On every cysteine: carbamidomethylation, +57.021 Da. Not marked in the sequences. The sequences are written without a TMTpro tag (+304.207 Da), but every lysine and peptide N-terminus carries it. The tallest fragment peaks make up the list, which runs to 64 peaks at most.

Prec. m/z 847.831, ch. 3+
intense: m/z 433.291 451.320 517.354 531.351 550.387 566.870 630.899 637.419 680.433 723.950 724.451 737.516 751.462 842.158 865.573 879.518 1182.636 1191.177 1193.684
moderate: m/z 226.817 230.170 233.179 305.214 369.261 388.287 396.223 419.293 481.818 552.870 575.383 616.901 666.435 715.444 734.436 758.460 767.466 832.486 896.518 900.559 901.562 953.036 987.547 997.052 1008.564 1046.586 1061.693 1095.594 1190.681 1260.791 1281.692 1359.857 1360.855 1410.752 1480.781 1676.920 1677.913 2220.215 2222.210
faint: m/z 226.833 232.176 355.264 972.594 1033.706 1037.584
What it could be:
- KQPVAQVSSEQNSVK (prob. 0.99)
Formula: C92[13C]21H192N24[15N]6O34 | Theoretical neutral mass: 2540.4744 Da | Share of listed intensity explained: 72% | Cleavages seen: 14 of 14 | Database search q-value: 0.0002 | Source protein: Uncharacterized protein (Bd2436, Q6MKF8) | Protein positions: 428-442 | Species: Bdellovibrio bacteriovorus | Order not shown by the fragments: none
Annotated peaks: 305.214 intact tag, 369.261 b1^2+, 396.223 int(QPVA), 433.291 b2^2+, 451.320 y1, 481.818 b3^2+, 531.351 b4^2+, 550.387 y2, 566.870 b5^2+, 630.899 b6^2+, 637.419 y3, 680.433 b7^2+, 723.950 b8^2+, 724.451 b8^2+ iso1, 734.436 y4-17, 737.516 b1, 751.462 y4, 758.460 b9-18^2+, 767.466 b9^2+, 842.158 precursor-17^3+, 865.573 b2, 879.518 y5, 953.036 b12^2+, 987.547 b13-18^2+, 1008.564 y6, 1033.706 a4, 1061.693 b4, 1095.594 y7, 1182.636 y8, 1260.791 b6, 1281.692 y9, 1359.857 b7, 1360.855 b7 iso1, 1480.781 y11, 1676.920 y13

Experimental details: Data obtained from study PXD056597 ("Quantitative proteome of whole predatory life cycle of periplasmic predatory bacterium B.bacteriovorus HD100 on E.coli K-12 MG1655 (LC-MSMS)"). Taxon: Bdellovibrio bacteriovorus HD100. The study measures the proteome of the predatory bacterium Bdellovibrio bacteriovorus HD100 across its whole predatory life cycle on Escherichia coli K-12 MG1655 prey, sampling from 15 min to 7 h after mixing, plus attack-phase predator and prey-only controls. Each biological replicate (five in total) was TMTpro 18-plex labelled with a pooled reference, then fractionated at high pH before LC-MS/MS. Sample conditions: strain: HD100 and K-12 MG1655; material: cell pellet; genotype: wild type; medium: Ca/HEPES buffer. The proteins underwent trypsin digestion. Instrument: Orbitrap Fusion Lumos.